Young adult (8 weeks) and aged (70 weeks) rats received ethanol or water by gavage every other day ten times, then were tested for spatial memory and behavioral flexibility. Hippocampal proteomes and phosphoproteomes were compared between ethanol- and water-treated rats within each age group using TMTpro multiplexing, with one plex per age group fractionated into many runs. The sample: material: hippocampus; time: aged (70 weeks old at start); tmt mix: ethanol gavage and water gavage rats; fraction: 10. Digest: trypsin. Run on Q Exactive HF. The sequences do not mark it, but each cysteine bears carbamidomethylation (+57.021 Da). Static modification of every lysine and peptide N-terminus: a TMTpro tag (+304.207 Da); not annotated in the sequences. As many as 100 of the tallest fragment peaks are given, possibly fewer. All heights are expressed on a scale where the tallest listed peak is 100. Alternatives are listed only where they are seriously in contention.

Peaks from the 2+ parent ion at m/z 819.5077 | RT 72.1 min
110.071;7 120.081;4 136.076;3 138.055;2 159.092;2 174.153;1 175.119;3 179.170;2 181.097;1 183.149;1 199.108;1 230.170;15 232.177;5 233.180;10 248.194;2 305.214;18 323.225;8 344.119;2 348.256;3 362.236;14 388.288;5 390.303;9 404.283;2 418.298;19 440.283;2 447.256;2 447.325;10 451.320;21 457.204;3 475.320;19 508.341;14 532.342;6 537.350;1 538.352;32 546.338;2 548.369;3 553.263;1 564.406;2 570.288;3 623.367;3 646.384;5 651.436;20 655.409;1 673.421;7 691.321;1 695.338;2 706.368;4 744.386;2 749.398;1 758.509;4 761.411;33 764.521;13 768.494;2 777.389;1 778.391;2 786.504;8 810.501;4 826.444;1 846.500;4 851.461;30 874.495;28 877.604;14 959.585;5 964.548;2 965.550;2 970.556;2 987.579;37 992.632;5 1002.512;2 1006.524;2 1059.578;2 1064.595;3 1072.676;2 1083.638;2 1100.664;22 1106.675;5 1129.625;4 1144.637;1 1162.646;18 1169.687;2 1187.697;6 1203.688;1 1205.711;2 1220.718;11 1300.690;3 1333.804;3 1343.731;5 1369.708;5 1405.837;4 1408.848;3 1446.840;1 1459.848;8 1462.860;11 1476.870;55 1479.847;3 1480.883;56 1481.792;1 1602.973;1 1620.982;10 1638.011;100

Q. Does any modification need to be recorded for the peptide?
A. No, there is none to report.

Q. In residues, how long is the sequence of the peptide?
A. It has 9 residues.

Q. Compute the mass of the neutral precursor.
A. Neutral mass = 2 × (m/z − 1.00728) = 1637.001 Da.

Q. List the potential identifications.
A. INNDLLISK
P(correct): 99%

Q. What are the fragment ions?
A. 305.21 = cleaved tag, 344.12 = int NND, 390.30 = a1, 418.30 = b1, 451.32 = y1, 457.20 = int NNDL, 532.34 = b2, 538.35 = y2, 646.38 = b3, 651.44 = y3, 744.39 = b4-NH3, 761.41 = b4, 764.52 = y4, 810.50 = parent-H2O++, 846.50 = a5, 874.50 = b5, 877.60 = y5, 959.59 = a6, 970.56 = b6-NH3, 987.58 = b6, 992.63 = y6, 1072.68 = a7, 1083.64 = b7-NH3, 1100.66 = b7, 1106.68 = y7, 1169.69 = b8-H2O, 1187.70 = b8, 1203.69 = y8-NH3, 1220.72 = y8, 1638.01 = parent

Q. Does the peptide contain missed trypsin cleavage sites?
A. The peptide contains none.

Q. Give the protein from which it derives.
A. Major facilitator superfamily domain-containing protein 6 (Mfsd6, A6INV8), residues 65 to 73.